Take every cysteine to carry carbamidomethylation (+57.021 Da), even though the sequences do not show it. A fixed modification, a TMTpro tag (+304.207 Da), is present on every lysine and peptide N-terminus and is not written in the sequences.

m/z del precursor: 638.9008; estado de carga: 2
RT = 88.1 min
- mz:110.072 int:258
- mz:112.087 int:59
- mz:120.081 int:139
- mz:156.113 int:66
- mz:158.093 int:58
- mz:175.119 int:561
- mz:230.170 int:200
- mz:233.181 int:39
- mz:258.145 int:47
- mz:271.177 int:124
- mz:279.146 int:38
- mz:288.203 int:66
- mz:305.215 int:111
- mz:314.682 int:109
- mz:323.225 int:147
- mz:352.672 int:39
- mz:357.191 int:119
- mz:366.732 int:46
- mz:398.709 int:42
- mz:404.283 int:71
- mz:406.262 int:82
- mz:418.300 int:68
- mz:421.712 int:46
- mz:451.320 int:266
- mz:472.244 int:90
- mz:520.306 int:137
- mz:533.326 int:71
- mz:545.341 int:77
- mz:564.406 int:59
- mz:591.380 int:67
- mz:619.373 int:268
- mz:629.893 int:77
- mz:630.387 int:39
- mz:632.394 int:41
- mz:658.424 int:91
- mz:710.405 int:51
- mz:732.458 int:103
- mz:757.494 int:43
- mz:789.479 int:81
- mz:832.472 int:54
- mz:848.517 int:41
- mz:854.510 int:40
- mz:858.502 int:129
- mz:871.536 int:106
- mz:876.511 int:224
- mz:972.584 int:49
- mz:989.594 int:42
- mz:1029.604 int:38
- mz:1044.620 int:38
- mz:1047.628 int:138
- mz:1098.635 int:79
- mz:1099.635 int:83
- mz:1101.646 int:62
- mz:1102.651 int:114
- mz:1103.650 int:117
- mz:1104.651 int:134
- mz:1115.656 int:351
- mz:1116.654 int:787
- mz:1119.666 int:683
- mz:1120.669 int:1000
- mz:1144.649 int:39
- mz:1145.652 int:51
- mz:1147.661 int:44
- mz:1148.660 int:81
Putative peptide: TNVLGSILR [firm, 99%]
Mods: only the fixed ones; Chemical formula: C50[13C]7H102N14[15N]2O16; Calculated mass: 1275.7835 Da; Precursor error: +2.8 ppm; Share of listed intensity explained: 31%; Cleavages seen: 8 of 8; From protein: Asparaginyl-tRNA synthetase (NARS2, Q96I59); Protein positions: 149-157; Observed mass: 1275.787 Da; Order not fixed by the main ion series: none
Assignments: {"112.087": "R-NH3 immonium", "158.093": "y1-NH3+", "175.119": "y1+", "258.145": "internal LGS", "271.177": "y2-NH3+", "288.203": "y2+", "305.215": "tag ion", "406.262": "b1+", "520.306": "b2+", "545.341": "y5+", "591.380": "a3+", "619.373": "b3+", "629.893": "precursor-H2O++", "630.387": "precursor-NH3++", "658.424": "y6+", "732.458": "b4+", "757.494": "y7+", "789.479": "b5+", "848.517": "a6+", "854.510": "y8-NH3+", "858.502": "b6-H2O+", "871.536": "y8+", "876.511": "b6+", "989.594": "b7+"}

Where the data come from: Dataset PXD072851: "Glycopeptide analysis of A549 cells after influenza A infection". Sample details: organism: Homo sapiens; influenza A virus; strain: A549; material: cells; fraction: F13. Digestion was done with trypsin. The peptide ions were fragmented by HCD.